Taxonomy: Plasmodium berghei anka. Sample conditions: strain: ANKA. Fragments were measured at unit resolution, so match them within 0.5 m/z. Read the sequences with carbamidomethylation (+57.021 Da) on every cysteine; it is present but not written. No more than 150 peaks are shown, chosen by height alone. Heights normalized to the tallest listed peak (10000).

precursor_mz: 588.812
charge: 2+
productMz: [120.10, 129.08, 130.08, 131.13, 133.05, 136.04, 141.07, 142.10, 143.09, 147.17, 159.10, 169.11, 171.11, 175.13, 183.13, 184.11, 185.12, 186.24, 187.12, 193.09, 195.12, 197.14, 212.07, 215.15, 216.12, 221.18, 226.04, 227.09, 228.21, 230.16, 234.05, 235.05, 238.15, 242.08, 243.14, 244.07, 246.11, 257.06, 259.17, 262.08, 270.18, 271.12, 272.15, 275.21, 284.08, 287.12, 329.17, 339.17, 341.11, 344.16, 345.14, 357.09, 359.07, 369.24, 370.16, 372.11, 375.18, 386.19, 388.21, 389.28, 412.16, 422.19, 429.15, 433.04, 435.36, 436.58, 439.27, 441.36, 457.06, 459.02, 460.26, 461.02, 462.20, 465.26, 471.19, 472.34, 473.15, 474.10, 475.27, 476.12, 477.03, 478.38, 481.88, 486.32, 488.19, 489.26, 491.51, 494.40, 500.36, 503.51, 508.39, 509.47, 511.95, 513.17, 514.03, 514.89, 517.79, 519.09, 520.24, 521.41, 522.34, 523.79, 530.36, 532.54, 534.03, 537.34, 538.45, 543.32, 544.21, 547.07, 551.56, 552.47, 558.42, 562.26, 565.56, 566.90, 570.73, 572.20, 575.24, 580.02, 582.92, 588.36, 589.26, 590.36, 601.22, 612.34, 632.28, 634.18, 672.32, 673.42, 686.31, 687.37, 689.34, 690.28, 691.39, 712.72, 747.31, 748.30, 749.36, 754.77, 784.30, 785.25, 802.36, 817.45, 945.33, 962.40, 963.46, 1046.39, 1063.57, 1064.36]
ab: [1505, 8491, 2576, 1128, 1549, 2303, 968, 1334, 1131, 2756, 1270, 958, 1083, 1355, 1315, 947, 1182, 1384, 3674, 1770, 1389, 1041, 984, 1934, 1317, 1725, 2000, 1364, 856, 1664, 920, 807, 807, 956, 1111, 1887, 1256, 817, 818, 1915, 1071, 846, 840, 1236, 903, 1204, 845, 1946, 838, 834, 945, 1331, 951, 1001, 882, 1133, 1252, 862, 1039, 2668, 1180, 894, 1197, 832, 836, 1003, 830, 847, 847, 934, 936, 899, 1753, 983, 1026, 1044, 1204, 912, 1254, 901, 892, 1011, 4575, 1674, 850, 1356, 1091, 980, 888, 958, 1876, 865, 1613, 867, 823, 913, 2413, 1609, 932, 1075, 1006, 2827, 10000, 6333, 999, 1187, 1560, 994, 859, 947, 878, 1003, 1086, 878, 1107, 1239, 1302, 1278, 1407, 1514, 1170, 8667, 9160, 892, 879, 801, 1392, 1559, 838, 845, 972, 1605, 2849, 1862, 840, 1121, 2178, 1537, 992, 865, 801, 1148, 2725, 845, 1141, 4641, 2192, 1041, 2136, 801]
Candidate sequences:
- ITCLNWNKK (confident, 99%)
Elemental formula: C52H85N15O14S
Calculated monoisotopic mass: 1175.6121 Da
Explained intensity: 21%
Bonds covered: 7 of 8
Fragment annotation:
y1-H2O+ 129.08
y1+ 147.17
imm W 159.10
a2+ 187.12
b2-H2O+ 197.14
b2+ 215.15
y2+ 275.21
b3+ 375.18
y3+ 389.28
y7++ 481.88
b4+ 488.19
y8++ 532.54
precursor-H2O++ 580.02
y5+ 689.34
y7+ 962.40
y7+ 13C 963.46
y8+ 1063.57